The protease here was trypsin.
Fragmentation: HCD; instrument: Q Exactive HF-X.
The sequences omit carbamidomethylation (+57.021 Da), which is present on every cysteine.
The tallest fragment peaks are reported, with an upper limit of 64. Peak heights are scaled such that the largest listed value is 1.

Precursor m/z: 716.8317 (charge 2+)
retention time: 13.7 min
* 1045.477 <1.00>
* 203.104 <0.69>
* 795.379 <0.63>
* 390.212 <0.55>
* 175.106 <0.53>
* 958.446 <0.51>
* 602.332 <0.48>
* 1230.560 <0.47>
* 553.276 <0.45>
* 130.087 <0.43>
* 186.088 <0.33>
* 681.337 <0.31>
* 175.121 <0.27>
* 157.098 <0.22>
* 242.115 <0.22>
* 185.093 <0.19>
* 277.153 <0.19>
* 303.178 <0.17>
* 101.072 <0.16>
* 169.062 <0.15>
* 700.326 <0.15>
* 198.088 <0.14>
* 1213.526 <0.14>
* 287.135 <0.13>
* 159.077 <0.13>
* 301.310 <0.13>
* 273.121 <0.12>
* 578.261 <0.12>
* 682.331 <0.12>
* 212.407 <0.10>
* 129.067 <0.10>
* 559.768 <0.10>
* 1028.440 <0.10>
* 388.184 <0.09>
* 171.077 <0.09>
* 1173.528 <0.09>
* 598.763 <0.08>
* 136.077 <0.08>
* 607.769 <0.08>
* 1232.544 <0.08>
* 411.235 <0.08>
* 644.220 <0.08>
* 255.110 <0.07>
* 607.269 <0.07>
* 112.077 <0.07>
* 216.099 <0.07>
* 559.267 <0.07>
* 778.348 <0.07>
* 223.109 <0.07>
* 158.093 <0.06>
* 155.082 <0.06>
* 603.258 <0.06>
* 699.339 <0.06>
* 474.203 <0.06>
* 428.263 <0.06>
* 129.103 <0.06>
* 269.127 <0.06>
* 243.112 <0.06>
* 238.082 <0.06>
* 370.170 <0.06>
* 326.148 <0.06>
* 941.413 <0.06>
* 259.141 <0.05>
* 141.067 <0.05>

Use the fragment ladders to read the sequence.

The precursor sits at m/z 716.8317 with charge 2+, so the neutral mass is 1431.649 Da.

y ladder as read from the C-terminus, with water plus a proton (19.018) as the base:
y1 175.121: +156.103 = R
y2 303.178: +128.057 = Q
y3 390.212: +87.034 = S
y4 553.276: +163.064 = Y
y5 681.337: +128.061 = Q
y6 795.379: +114.042 = N
y7 958.446: +163.067 = Y
y8 1045.477: +87.031 = S
y9 1173.528: +128.051 = Q
y10 1230.560: +57.032 = G
Beyond the last y ion, up to the whole peptide (MH+): 202.10 = a gap, perhaps A + M, or T + T

b series, read from the N-terminus, starting from a proton (1.007):
b2 203.104: +202.097 = a gap, perhaps A + M, or T + T
b4 388.184: +185.080 = a gap, perhaps A + N, or G + Q

Partial sequence: [gap 202.097]GQSYNQYSQR.

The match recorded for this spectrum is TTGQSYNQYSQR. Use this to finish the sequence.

202.097 = TT (calculated 202.095)
Whole peptide: calculated 1431.638 Da, measured 1431.649.

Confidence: very high
Peak labels: y8 at 1045.477 | b2 at 203.104 | y6 at 795.379 | y3 at 390.212 | a2 at 175.106 | y7 at 958.446 | y10 at 1230.560 | y4 at 553.276 | internal-GQ at 186.088 | y5 at 681.337 | y1 at 175.121 | b3-H2O at 242.115 | b2-H2O at 185.093 | y2 at 303.178 | Imm-Q at 101.072 | internal-QS-H2O at 198.088 | y10-NH3 at 1213.526 | internal-TGQ at 287.135 | internal-TG at 159.077 | internal-GQS at 273.121 | y9-H2O²⁺ at 578.261 | b4 at 388.184 | y9 at 1173.528 | Imm-Y at 136.077 | y10-NH3²⁺ iso1 at 607.769 | internal-GQS-H2O at 255.110 | y10-NH3²⁺ at 607.269 | internal-QS at 216.099 | y6-NH3 at 778.348 | y1-NH3 at 158.093 | internal-TGQ-H2O at 269.127 | internal-NQ at 243.112 | y7-NH3 at 941.413 | internal-TG-H2O at 141.067